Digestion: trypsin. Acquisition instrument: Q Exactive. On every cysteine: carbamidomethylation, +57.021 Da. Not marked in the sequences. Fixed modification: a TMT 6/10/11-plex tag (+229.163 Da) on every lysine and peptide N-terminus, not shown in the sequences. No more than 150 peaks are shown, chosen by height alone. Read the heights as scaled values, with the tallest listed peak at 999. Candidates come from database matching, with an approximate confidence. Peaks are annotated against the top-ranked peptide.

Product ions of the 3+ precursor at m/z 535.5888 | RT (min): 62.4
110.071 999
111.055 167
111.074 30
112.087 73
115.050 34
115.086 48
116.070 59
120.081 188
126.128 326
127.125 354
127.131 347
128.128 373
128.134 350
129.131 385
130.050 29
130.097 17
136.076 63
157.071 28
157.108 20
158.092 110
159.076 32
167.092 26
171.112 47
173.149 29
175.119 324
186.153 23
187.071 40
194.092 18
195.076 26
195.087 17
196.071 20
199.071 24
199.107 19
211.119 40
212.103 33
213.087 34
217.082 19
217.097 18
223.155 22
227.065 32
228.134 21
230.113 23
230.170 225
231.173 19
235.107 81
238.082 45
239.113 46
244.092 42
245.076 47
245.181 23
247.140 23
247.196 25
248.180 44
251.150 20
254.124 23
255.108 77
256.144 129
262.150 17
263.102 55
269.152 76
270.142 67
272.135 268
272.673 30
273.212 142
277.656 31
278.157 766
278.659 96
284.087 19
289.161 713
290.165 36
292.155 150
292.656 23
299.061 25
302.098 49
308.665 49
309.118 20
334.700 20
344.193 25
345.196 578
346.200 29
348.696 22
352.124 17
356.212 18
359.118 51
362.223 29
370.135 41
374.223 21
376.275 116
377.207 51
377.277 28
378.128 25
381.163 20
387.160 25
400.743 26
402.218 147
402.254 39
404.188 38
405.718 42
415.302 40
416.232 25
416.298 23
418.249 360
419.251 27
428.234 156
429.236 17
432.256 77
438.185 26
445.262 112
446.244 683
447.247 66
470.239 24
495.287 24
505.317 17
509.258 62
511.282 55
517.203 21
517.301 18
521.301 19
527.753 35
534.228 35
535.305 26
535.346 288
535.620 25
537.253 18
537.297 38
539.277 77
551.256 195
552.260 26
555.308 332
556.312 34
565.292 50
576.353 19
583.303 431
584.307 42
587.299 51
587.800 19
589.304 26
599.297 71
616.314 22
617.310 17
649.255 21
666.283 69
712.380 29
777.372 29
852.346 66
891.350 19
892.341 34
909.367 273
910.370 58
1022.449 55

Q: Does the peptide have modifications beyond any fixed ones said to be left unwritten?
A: Negative.

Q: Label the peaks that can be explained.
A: y1 +R = 175.12, y2 +N = 289.16, y3 +D = 404.19, y4 +F = 551.26, y5 +D = 666.28, y7 +GE = 852.35, y8 +G = 909.37, y9 +L = 1022.45, b1 +D = 345.20, b2 +T = 446.24, b3 +H = 583.30, b3++ = 292.16, b4++ +L = 348.70, b5++ +G = 377.21, b6++ +G = 405.72, b7++ +E = 470.24, b8++ +D = 527.75, y1-H2O = 157.11, y1-NH3 = 158.09, y2-NH3 = 272.14, y3-NH3 = 387.16, y5-NH3 = 649.26, y8-H2O = 891.35, y8-NH3 = 892.34, b2-H2O = 428.23, b3-H2O = 565.29, a2 = 418.25, a3 = 555.31, GG internal = 115.05, GE-CO internal = 159.08, LG internal = 171.11, GE internal = 187.07, TH-CO internal = 211.12, ED-CO internal = 217.08, HL-CO internal = 223.16, ED-H2O internal = 227.07, LGG internal = 228.13, DF-CO internal = 235.11, TH internal = 239.11, GGE internal = 244.09, ED internal = 245.08, HL internal = 251.15, DF internal = 263.10, GED-H2O internal = 284.09, GED internal = 302.10, GGED internal = 359.12, DFD internal = 378.13, H immonium = 110.07, R-NH3 immonium = 112.09, F immonium = 120.08, intact tag = 230.17, tag reporter = 126.13, tag reporter = 127.13, tag reporter = 127.13, tag reporter = 128.13, tag reporter = 128.13, tag reporter = 129.13, H immonium isotope = 111.07, intact tag isotope = 231.17, y2 isotope = 290.17, b3++ isotope = 292.66, b1 isotope = 346.20, a2 isotope = 419.25, b2-H2O isotope = 429.24, b2 isotope = 447.25, y4 isotope = 552.26, a3 isotope = 556.31, b3 isotope = 584.31, y8 isotope = 910.37

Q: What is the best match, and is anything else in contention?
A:
#1 DTHLGGEDFDNR - very strong, 99%

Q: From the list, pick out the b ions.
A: b1, b2, b3, b4, b5, b6, b7 and b8.

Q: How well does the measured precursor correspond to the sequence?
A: Compared with the calculated m/z (535.5883), the error amounts to +1.0 ppm.

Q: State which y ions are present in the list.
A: y1, y2, y3, y4, y5, y7, y8 and y9.

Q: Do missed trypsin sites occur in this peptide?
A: No, none.